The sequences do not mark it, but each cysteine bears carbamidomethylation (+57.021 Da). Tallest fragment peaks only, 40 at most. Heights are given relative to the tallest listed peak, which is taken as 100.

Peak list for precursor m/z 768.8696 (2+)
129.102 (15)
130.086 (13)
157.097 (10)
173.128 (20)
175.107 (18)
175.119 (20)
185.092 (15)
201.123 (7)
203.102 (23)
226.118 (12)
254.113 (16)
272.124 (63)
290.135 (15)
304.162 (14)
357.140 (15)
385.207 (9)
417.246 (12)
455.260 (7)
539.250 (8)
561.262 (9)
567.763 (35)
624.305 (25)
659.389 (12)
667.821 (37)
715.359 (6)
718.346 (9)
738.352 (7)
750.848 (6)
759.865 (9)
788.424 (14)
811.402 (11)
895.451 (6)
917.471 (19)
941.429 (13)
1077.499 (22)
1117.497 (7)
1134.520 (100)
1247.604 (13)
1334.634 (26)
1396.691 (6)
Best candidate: TTSIGCEENKIER
Certainty: 99%
Not ruled out: -
Modifications: only the fixed ones
Elemental formula: C61H105N19O25S
Intensity explained: 79%
Precursor neutral mass: 1535.725 Da
Order not fixed by the main ion series: N9-K10
Identified fragments:
173.128	SI-CO internal
175.107	a2
175.119	y1
185.092	b2-H2O
201.123	SI internal
203.102	b2
272.124	b3-H2O
290.135	b3
304.162	y2
385.207	b4-H2O
417.246	y3
539.250	y8²⁺
567.763	y9²⁺
624.305	y10²⁺
659.389	y5
667.821	y11²⁺
718.346	y12²⁺
759.865	parent-H2O²⁺
788.424	y6
917.471	y7
1077.499	y8
1117.497	y9-NH3
1134.520	y9
1247.604	y10
1334.634	y11

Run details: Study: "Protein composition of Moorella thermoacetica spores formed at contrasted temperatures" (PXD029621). The analysed material came from Moorella thermoacetica ATCC 39073. Conditions of this sample: strain: ATCC 39073; material: spores; treatment: sporulation at 55 °C; medium: meat liver agar; extract: total spore protein extract. The peptides come from proteins digested with trypsin. Instrument used: Exactive Plus. Fragmentation used: HCD.